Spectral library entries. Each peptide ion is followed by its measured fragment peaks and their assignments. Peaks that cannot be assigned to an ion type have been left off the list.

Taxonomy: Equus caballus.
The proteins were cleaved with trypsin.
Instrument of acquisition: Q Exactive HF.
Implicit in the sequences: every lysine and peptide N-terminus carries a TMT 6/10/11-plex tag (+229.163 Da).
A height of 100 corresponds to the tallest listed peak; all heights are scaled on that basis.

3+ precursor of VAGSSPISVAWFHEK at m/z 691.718
110.072[58] <immonium H>
120.081[12] <immonium F>
159.092[65] <immonium W>
159.112[5] <internal SV-CO>
183.149[11] <internal PI-CO>
187.107[6] <internal SV>
211.144[5] <internal PI>
230.170[54] <whole tag>
239.113[4] <internal HE-CO>
257.139[5] <internal FH-CO>
258.124[6] <internal AW>
267.108[5] <internal HE>
280.165[29] <internal SPI-H2O>
285.134[10] <internal FH>
298.175[15] <internal SPI>
301.243[15] <a1>
321.692[40] <y3²⁺>
329.238[24] <b1>
376.275[52] <y1>
395.226[11] <y4²⁺>
400.275[11] <b2>
414.177[4] <internal FHE>
457.297[9] <b3>
487.307[8] <y2-H2O>
488.265[5] <y5²⁺>
505.318[67] <y2>
544.329[20] <b4>
603.366[11] <a5>
613.350[34] <b5-H2O>
631.360[100] <b5>
642.376[71] <y3>
789.445[37] <y4>
813.503[5] <a7>
841.497[20] <b7>
900.532[5] <a8>
910.519[29] <b8-H2O>
928.528[30] <b8>
975.524[23] <y5>
999.604[4] <a9>
1009.589[7] <b9-H2O>
1027.598[12] <b9>
1046.562[15] <y6>
1098.636[25] <b10>
1232.660[7] <y8>
Conf.: near certain, 99%

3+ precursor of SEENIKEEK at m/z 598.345
230.170[100] <whole tag>
289.207[5] <a1>
317.202[6] <b1>
376.276[26] <y1>
418.249[9] <a2>
446.246[15] <b2>
496.313[10] <y4²⁺>
505.318[20] <y2>
552.854[10] <y5²⁺>
575.287[16] <b3>
580.340[7] <b6²⁺>
592.343[5] <precursor-H2O³⁺>
592.674[12] <precursor-NH3³⁺>
609.878[13] <y6²⁺>
634.360[22] <y3>
644.860[11] <b7²⁺>
674.397[9] <y7²⁺>
689.331[22] <b4>
709.382[11] <b8²⁺>
738.921[7] <y8²⁺>
774.419[4] <a5>
802.416[6] <b5>
991.619[11] <y4>
Conf.: near certain, 99%